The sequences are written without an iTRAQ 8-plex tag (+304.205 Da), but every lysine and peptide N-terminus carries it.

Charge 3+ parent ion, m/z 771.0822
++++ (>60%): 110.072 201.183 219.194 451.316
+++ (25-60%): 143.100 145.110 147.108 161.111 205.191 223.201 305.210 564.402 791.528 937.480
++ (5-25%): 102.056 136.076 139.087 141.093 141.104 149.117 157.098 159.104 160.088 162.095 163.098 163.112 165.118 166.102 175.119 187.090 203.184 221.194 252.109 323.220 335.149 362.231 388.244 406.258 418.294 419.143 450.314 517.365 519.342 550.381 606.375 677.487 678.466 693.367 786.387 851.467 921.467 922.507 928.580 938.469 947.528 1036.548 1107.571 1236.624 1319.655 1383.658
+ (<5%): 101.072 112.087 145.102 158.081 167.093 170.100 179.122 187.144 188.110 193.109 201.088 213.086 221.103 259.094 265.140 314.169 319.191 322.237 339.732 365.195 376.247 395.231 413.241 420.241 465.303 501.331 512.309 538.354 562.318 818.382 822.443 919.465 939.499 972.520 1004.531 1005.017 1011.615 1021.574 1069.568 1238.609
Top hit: TISSEDVAEM(ox)HNILK
Confidence in the match: confident, 99%
Theoretical neutral mass: 2310.2351 Da; Error: -4.5 ppm; Bond coverage: 13 of 14; Order not shown by the fragments: S4-E5
Fragment assignments: 102.056: imm(E), 110.072: imm(H), 305.210: cleaved tag, 365.195: int HNI, 406.258: b1, 419.143: int SSED, 451.316: y1, 501.331: b2-H2O, 519.342: b2, 564.402: y2, 606.375: b3, 677.487: y3, 791.528: y4, 822.443: b5, 919.465: b6-H2O, 928.580: y5, 937.480: b6, 1036.548: b7, 1107.571: b8, 1236.624: b9, 1319.655: b10-CH4SO, 1383.658: b10

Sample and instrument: The sample material stems from Acanthochromis polyacanthus. Recorded for this sample: material: whole brain; time: juvenile, 5 weeks old; extract: protein, tryptic peptides, SCX fractionated; mixed channels: control and elevated CO2 (short-term, long-term, inter-generational) for sensitive and tolerant parental phenotypes. Protein digestion was performed with trypsin. The instrument used was Q Exactive HF.